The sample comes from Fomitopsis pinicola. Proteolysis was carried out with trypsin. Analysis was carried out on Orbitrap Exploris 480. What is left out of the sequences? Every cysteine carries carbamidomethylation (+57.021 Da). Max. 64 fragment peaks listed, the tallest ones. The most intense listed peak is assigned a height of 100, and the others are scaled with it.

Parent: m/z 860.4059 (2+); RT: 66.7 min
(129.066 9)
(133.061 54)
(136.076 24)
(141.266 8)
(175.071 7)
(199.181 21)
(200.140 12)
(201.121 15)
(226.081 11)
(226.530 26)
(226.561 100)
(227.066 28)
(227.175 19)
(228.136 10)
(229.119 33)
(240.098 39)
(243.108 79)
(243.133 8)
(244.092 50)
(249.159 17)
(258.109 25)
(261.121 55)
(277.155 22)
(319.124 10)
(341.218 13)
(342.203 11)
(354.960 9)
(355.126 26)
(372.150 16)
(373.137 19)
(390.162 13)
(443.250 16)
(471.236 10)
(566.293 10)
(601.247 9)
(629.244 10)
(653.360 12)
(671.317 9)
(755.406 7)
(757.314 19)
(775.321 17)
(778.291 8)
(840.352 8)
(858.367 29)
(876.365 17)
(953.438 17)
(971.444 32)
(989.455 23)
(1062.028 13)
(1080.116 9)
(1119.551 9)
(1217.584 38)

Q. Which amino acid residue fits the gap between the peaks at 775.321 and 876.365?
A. Gap 101.044: threonine (T), residue mass 101.048.

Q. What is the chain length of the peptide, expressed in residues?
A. The peptide is 18 residues long.

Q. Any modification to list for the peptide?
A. The answer is no.

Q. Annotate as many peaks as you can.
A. [(133.061, "y1"), (261.121, "y2"), (390.162, "y3"), (175.071, "b2"), (319.124, "b4"), (775.321, "b10"), (876.365, "b11"), (989.455, "b12"), (243.108, "y2-H2O"), (244.092, "y2-NH3"), (372.150, "y3-H2O"), (373.137, "y3-NH3"), (601.247, "y5-NH3"), (629.244, "b8-H2O"), (757.314, "b10-H2O"), (858.367, "b11-H2O"), (971.444, "b12-H2O"), (342.203, "internal IID"), (443.250, "internal TIID")]

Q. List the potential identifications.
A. SSGSSGPSGATIIDIEQN [high]